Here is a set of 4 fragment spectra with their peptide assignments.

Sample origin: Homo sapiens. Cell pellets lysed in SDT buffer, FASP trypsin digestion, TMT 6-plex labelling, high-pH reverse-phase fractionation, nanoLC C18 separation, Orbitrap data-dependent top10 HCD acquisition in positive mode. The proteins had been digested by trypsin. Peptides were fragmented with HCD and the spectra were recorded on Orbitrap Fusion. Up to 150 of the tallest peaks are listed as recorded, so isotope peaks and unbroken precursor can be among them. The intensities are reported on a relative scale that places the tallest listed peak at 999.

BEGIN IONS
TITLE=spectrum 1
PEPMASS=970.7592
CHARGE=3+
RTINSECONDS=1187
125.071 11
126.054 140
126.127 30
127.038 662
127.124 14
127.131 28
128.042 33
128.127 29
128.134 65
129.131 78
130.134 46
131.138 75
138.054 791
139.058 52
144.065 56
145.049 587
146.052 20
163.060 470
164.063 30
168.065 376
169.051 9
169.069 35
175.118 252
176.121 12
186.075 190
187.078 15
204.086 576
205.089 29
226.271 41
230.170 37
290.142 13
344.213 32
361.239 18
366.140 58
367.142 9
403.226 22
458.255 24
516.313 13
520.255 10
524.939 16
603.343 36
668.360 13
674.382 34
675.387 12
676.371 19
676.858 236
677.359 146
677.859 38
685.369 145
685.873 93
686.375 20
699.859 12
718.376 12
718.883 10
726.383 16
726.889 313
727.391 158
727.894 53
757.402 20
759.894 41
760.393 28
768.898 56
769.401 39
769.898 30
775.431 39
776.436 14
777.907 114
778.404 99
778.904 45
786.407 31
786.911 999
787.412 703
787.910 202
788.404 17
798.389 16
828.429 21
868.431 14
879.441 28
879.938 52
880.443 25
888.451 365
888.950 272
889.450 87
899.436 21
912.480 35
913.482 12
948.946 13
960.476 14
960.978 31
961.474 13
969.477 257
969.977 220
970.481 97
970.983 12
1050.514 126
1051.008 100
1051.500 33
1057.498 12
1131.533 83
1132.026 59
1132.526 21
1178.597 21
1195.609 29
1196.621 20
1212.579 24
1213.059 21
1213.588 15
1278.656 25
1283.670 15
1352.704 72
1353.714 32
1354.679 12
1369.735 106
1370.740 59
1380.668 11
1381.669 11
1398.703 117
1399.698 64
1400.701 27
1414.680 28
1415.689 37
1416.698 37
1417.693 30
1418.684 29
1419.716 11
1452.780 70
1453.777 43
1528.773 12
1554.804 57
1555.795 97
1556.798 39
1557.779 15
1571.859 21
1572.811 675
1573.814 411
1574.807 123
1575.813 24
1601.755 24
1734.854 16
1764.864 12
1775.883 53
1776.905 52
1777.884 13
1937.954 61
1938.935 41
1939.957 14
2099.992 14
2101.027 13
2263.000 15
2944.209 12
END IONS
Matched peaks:
175.118 y_1
290.142 y_2
403.226 y_3
516.313 y_4
603.343 y_5
674.382 y_6
775.431 y_7
912.480 y_8
344.213 b_1
458.255 b_2
1195.609 b_9
1178.597 b_9-17
138.054 HexNAc fragment
144.065 HexNAc fragment
168.065 HexNAc-2H2O
186.075 HexNAc-H2O
204.086 HexNAc
366.140 HexHexNAc
524.939 Y1^3+
685.369 Y0^2+
786.911 Y1^2+
888.451 Y2^2+
1050.514 Y4^2+
1131.533 Y5^2+
1369.735 Y0
1572.811 Y1
1775.883 Y2
1937.954 Y3
2099.992 Y4
230.170 cleaved tag
126.127 tag reporter
127.124 tag reporter
127.131 tag reporter
128.127 tag reporter
128.134 tag reporter
129.131 tag reporter
130.134 tag reporter
131.138 tag reporter
139.058 HexNAc fragment isotope
169.069 HexNAc-2H2O isotope
176.121 y_1 isotope
187.078 HexNAc-H2O isotope
205.089 HexNAc isotope
367.142 HexHexNAc isotope
675.387 y_6 isotope
685.873 Y0^2+ isotope
686.375 Y0^2+ 2nd isotope
776.436 y_7 isotope
787.412 Y1^2+ isotope
787.910 Y1^2+ 2nd isotope
888.950 Y2^2+ isotope
889.450 Y2^2+ 2nd isotope
913.482 y_8 isotope
1051.008 Y4^2+ isotope
1132.026 Y5^2+ isotope
1132.526 Y5^2+ 2nd isotope
1196.621 b_9 isotope
1370.740 Y0 isotope
1573.814 Y1 isotope
1574.807 Y1 2nd isotope
1575.813 Y1 3rd isotope
Best hit: [TMT6plex]-NN[Glycan:HexNAc2Hex7]HTASILDR (prob. 0.90)
PTMs: a TMT 6/10/11-plex tag on the N-terminus and an N-glycan of composition HexNAc2Hex7 on N2; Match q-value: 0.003; Precursor neutral mass: 2909.256 Da; Order not fixed by the main ion series: none

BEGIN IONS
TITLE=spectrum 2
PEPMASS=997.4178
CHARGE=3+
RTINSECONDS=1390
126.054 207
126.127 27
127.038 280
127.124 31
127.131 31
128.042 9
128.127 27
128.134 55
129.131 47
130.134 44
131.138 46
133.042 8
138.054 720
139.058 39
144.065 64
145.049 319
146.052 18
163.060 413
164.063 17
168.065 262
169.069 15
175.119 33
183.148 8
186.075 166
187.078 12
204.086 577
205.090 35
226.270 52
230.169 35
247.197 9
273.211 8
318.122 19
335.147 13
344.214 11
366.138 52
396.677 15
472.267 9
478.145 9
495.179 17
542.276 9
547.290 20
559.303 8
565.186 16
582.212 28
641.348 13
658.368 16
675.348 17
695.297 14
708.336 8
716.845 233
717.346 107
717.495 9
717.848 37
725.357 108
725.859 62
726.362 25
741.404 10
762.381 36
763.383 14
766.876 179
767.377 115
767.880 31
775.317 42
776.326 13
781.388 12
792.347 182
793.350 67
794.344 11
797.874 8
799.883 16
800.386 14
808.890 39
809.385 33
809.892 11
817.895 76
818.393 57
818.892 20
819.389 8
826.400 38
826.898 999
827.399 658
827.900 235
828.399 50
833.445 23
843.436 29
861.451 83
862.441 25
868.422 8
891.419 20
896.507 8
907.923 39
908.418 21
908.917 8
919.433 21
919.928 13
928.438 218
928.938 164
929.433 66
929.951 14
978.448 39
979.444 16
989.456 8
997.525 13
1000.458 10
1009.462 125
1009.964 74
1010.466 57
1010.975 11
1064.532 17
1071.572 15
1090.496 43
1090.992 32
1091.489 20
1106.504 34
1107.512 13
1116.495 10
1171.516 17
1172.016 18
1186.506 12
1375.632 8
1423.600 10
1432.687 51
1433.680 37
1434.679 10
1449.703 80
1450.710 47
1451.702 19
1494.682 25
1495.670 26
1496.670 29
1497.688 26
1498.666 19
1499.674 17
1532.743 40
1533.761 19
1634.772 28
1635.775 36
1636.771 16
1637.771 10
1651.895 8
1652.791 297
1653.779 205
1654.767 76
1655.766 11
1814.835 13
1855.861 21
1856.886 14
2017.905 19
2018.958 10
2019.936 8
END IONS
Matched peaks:
175.119 y_1
335.147 y_2
495.179 y_3
582.212 y_4
695.297 y_5
792.347 y_6
396.677 y_6^2+
891.419 y_7
978.448 y_8
1106.504 y_9
344.214 b_1
658.368 b_4
318.122 y_2-17
565.186 y_4-17
775.317 y_6-17
641.348 b_4-17
138.054 HexNAc fragment
144.065 HexNAc fragment
168.065 HexNAc-2H2O
186.075 HexNAc-H2O
204.086 HexNAc
366.138 HexHexNAc
725.357 Y0^2+
826.898 Y1^2+
928.438 Y2^2+
1009.462 Y3^2+
1090.496 Y4^2+
1171.516 Y5^2+
1449.703 Y0
1652.791 Y1
1855.861 Y2
2017.905 Y3
133.042 imm(C(cam))
230.169 cleaved tag
126.127 tag reporter
127.124 tag reporter
127.131 tag reporter
128.127 tag reporter
128.134 tag reporter
129.131 tag reporter
130.134 tag reporter
131.138 tag reporter
139.058 HexNAc fragment isotope
169.069 HexNAc-2H2O isotope
187.078 HexNAc-H2O isotope
205.090 HexNAc isotope
725.859 Y0^2+ isotope
726.362 Y0^2+ 2nd isotope
776.326 y_6-17 isotope
793.350 y_6 isotope
827.399 Y1^2+ isotope
827.900 Y1^2+ 2nd isotope
828.399 Y1^2+ 3rd isotope
928.938 Y2^2+ isotope
929.433 Y2^2+ 2nd isotope
979.444 y_8 isotope
1009.964 Y3^2+ isotope
1010.466 Y3^2+ 2nd isotope
1010.975 Y3^2+ 3rd isotope
1090.992 Y4^2+ isotope
1091.489 Y4^2+ 2nd isotope
1107.512 y_9 isotope
1172.016 Y5^2+ isotope
1450.710 Y0 isotope
1451.702 Y0 2nd isotope
Best hit: [TMT6plex]-N[Glycan:HexNAc2Hex7]QSVPLSC[Carbamidomethyl]C[Carbamidomethyl]R (prob. 0.90)
PTMs: a TMT 6/10/11-plex tag on the N-terminus, an N-glycan of composition HexNAc2Hex7 on N1, carbamidomethylation on C8 and carbamidomethylation on C9; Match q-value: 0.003; Precursor neutral mass: 2989.232 Da; Order not fixed by the main ion series: none

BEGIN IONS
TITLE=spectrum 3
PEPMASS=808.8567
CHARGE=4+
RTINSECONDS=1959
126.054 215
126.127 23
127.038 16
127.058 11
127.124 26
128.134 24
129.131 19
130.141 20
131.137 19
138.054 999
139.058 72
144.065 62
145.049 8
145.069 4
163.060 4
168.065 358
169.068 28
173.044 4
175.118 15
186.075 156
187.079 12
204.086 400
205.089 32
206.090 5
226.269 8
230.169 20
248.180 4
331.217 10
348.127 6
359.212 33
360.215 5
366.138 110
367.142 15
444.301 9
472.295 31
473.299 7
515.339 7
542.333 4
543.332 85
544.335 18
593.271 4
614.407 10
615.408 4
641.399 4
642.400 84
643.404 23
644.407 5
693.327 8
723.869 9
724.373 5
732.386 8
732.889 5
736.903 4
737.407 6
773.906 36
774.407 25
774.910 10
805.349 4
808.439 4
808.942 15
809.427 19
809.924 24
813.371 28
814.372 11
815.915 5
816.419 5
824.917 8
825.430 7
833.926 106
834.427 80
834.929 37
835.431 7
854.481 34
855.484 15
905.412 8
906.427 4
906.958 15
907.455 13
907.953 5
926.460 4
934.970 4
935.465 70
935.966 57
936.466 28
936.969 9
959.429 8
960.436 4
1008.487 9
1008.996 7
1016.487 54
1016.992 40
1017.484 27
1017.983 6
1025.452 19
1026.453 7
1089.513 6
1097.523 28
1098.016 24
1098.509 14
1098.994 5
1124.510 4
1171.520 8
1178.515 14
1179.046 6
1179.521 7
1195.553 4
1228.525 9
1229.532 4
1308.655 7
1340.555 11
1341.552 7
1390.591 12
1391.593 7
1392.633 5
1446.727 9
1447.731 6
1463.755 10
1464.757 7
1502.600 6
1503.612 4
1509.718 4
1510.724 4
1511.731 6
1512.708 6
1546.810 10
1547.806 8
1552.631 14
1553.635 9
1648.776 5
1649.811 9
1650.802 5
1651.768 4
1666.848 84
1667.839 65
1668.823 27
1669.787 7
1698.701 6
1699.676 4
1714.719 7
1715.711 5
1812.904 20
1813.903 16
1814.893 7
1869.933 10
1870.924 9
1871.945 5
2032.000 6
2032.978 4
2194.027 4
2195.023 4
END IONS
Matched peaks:
175.118 y_1
359.212 b_1
472.295 b_2
543.332 b_3
642.400 b_4
854.481 b_6
331.217 a_1
614.407 a_4
138.054 HexNAc fragment
144.065 HexNAc fragment
168.065 HexNAc-2H2O
186.075 HexNAc-H2O
204.086 HexNAc
366.138 HexHexNAc
833.926 Y1^2+
906.958 Y1+Fuc^2+
935.465 Y2^2+
1016.487 Y3^2+
1097.523 Y4^2+
1463.755 Y0
1666.848 Y1
1812.904 Y1+Fuc
230.169 cleaved tag
126.127 tag reporter
127.124 tag reporter
128.134 tag reporter
129.131 tag reporter
130.141 tag reporter
131.137 tag reporter
139.058 HexNAc fragment isotope
145.069 HexNAc fragment isotope
169.068 HexNAc-2H2O isotope
187.079 HexNAc-H2O isotope
205.089 HexNAc isotope
206.090 HexNAc 2nd isotope
360.215 b_1 isotope
367.142 HexHexNAc isotope
473.299 b_2 isotope
544.335 b_3 isotope
615.408 a_4 isotope
643.404 b_4 isotope
644.407 b_4 2nd isotope
834.427 Y1^2+ isotope
834.929 Y1^2+ 2nd isotope
835.431 Y1^2+ 3rd isotope
855.484 b_6 isotope
907.455 Y1+Fuc^2+ isotope
907.953 Y1+Fuc^2+ 2nd isotope
935.966 Y2^2+ isotope
936.466 Y2^2+ 2nd isotope
936.969 Y2^2+ 3rd isotope
1016.992 Y3^2+ isotope
1017.484 Y3^2+ 2nd isotope
1017.983 Y3^2+ 3rd isotope
1098.016 Y4^2+ isotope
1098.509 Y4^2+ 2nd isotope
1464.757 Y0 isotope
1667.839 Y1 isotope
1813.903 Y1+Fuc isotope
1814.893 Y1+Fuc 2nd isotope
Best hit: [TMT6plex]-ELAVPDGYTN[Glycan:HexNAc4Hex5Fuc1]R (prob. 0.90)
PTMs: a TMT 6/10/11-plex tag on the N-terminus and an N-glycan of composition HexNAc4Hex5Fuc1 on N10; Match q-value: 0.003; Precursor neutral mass: 3231.398 Da; Order not fixed by the main ion series: P5-D6, G7-N10

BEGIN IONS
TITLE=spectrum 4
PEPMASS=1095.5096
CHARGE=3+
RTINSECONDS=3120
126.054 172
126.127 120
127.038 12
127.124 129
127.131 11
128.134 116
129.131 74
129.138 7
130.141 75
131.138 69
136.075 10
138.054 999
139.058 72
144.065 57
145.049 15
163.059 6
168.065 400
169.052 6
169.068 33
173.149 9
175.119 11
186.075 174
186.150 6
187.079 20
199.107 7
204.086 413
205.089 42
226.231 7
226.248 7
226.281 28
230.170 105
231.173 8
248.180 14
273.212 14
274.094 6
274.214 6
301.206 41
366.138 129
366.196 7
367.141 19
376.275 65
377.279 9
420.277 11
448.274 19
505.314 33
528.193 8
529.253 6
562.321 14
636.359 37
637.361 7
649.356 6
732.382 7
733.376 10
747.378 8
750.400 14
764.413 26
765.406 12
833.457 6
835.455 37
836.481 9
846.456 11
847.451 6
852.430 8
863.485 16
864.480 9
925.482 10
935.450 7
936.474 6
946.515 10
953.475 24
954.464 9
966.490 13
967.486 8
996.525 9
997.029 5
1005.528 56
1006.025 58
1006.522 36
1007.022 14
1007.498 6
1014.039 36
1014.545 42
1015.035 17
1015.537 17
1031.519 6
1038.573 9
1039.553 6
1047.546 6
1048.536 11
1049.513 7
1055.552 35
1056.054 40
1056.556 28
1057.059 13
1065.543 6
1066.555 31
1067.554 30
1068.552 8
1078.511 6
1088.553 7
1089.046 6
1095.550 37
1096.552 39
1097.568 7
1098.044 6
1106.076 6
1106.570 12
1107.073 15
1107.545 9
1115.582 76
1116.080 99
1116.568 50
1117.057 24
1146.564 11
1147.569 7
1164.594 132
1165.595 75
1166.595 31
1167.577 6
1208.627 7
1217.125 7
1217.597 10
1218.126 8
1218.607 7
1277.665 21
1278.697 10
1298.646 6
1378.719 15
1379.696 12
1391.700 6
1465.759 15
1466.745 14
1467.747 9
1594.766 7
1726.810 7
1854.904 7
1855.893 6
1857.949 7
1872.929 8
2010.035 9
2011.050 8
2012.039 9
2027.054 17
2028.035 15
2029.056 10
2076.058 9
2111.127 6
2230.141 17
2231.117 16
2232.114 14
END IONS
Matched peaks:
376.275 y_1
505.314 y_2
636.359 y_3
764.413 y_4
835.455 y_5
966.490 y_6
1164.594 y_8
1277.665 y_9
1378.719 y_10
1465.759 y_11
733.376 y_11^2+
301.206 b_1
448.274 b_2
562.321 b_3
750.400 b_5
863.485 b_6
1146.564 y_8-18
846.456 b_6-17
273.212 a_1
420.277 a_2
138.054 HexNAc fragment
144.065 HexNAc fragment
168.065 HexNAc-2H2O
186.075 HexNAc-H2O
204.086 HexNAc
366.138 HexHexNAc
1014.039 Y0^2+
1115.582 Y1^2+
2027.054 Y0
2230.141 Y1
199.107 PT internal
230.170 cleaved tag
126.127 tag reporter
127.124 tag reporter
127.131 tag reporter
128.134 tag reporter
129.131 tag reporter
129.138 tag reporter
130.141 tag reporter
131.138 tag reporter
139.058 HexNAc fragment isotope
169.068 HexNAc-2H2O isotope
187.079 HexNAc-H2O isotope
205.089 HexNAc isotope
231.173 cleaved tag isotope
274.214 a_1 isotope
367.141 HexHexNAc isotope
377.279 y_1 isotope
637.361 y_3 isotope
967.486 y_6 isotope
1014.545 Y0^2+ isotope
1116.080 Y1^2+ isotope
1147.569 y_8-18 isotope
1165.595 y_8 isotope
1166.595 y_8 2nd isotope
Best hit: [TMT6plex]-AFN[Glycan:HexNAc3Hex4]STLPTMAQMEK[TMT6plex] (prob. 0.90)
PTMs: a TMT 6/10/11-plex tag on the N-terminus, an N-glycan of composition HexNAc3Hex4 on N3 and a TMT 6/10/11-plex tag on K14; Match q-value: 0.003; Precursor neutral mass: 3283.507 Da; Order not fixed by the main ion series: P7-T8